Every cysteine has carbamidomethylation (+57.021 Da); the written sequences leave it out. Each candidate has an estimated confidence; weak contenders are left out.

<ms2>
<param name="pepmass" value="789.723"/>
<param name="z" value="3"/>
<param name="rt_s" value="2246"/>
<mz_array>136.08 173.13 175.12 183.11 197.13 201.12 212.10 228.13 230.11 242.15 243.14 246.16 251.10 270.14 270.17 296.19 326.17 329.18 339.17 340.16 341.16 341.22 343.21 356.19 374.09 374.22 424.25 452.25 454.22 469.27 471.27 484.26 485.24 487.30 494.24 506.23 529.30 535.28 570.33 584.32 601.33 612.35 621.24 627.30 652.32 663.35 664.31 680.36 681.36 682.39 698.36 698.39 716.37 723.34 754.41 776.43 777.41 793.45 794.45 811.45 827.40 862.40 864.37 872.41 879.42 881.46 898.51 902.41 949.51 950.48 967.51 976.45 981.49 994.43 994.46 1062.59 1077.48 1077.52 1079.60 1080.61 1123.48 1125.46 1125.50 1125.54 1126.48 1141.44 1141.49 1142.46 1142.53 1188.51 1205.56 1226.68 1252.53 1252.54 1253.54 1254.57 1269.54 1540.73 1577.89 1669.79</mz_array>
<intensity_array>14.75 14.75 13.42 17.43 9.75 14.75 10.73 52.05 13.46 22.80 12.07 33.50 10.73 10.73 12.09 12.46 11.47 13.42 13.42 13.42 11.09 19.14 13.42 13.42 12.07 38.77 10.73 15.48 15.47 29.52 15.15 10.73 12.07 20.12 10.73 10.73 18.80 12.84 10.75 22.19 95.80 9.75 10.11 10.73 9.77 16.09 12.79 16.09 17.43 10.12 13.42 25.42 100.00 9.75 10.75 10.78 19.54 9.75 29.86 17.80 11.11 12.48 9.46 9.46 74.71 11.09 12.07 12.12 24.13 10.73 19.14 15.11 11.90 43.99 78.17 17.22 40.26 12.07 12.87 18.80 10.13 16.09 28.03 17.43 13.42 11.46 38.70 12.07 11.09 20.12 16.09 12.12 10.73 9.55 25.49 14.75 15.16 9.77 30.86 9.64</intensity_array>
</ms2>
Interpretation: LNLQTQLSSLQM(ox)DYDNLQAR (0.99)
Theoretical neutral mass: 2366.1536 Da
Matched intensity: 54%
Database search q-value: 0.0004
Stretches of unproven order: L1-N2, S9-L10
Matched peaks: 175.12: y1+; 246.16: y2+; 374.22: y3+; 487.30: y4+; 601.33: y5+; 716.37: y6+; 879.42: y7+; 994.46: y8+; 1141.49: y9+; 1269.54: y10+; 1669.79: y14+; 228.13: b2+; 341.22: b3+; 469.27: b4+; 570.33: b5+; 698.39: b6+; 811.45: b7+; 898.51: b8+; 1226.68: b11+; 584.32: y5-NH3+; 698.36: y6-H2O+; 862.40: y7-NH3+; 976.45: y8-H2O+; 1123.48: y9-H2O+; 1252.53: y10-NH3+; 452.25: b4-NH3+; 680.36: b6-H2O+; 681.36: b6-NH3+; 793.45: b7-H2O+; 794.45: b7-NH3+; 881.46: b8-NH3+; 967.51: b9-H2O+; 1080.61: b10-H2O+; 201.12: internal-LS; 212.10: internal-QT-H2O; 230.11: internal-QT; 242.15: internal-LQ; 329.18: internal-QLS; 356.19: internal-NLQ; 136.08: imm(Y)

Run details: Organism of origin: Taenia hydatigena. The enzyme used for digestion was trypsin. Mass spectrometer: TripleTOF 5600.